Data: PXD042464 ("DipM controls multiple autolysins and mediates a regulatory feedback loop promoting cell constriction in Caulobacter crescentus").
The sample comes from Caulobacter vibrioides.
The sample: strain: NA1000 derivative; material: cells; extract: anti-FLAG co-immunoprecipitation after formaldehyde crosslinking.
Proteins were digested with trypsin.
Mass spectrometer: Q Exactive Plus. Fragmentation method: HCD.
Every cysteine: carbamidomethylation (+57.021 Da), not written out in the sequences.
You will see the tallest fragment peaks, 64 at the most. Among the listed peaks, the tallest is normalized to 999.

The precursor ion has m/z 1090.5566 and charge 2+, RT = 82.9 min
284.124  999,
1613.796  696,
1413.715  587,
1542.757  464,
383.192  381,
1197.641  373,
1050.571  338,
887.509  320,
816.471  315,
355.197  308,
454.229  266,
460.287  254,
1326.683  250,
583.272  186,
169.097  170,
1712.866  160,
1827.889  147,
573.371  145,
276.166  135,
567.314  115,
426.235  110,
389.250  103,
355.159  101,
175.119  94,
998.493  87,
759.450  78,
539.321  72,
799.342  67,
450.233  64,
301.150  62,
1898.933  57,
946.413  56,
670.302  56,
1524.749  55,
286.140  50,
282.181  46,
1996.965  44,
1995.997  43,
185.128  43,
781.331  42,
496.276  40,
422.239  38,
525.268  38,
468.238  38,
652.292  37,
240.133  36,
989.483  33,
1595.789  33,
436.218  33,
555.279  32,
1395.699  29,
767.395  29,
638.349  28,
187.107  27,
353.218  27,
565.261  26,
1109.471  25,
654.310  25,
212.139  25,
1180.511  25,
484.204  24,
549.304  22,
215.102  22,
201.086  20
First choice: LAPADVAESEFYAGWIALTR
Confidence: 0.99
Intensity explained: 86%
Bond coverage: 18 of 19
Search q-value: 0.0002
What each peak is:
| m/z | ion |
|---|---|
| 169.097 | internal-AP |
| 175.119 | y1 |
| 185.128 | b2 |
| 187.107 | internal-DV-CO |
| 201.086 | internal-AE |
| 215.102 | internal-DV |
| 240.133 | internal-APA |
| 276.166 | y2 |
| 282.181 | b3 |
| 284.124 | internal-PAD |
| 286.140 | internal-ADV |
| 353.218 | b4 |
| 355.159 | internal-APAD |
| 383.192 | internal-PADV |
| 389.250 | y3 |
| 450.233 | b5-H2O |
| 454.229 | internal-PADVA |
| 460.287 | y4 |
| 539.321 | a6 |
| 549.304 | b6-H2O |
| 567.314 | b6 |
| 573.371 | y5 |
| 583.272 | internal-PADVAE |
| 638.349 | b7 |
| 759.450 | y6 |
| 767.395 | b8 |
| 816.471 | y7 |
| 887.509 | y8 |
| 989.483 | y18-H2O²⁺ |
| 998.493 | y18²⁺ |
| 1050.571 | y9 |
| 1197.641 | y10 |
| 1326.683 | y11 |
| 1395.699 | y12-H2O |
| 1413.715 | y12 |
| 1524.749 | y13-H2O |
| 1542.757 | y13 |
| 1595.789 | y14-H2O |
| 1613.796 | y14 |
| 1712.866 | y15 |
| 1827.889 | y16 |
| 1898.933 | y17 |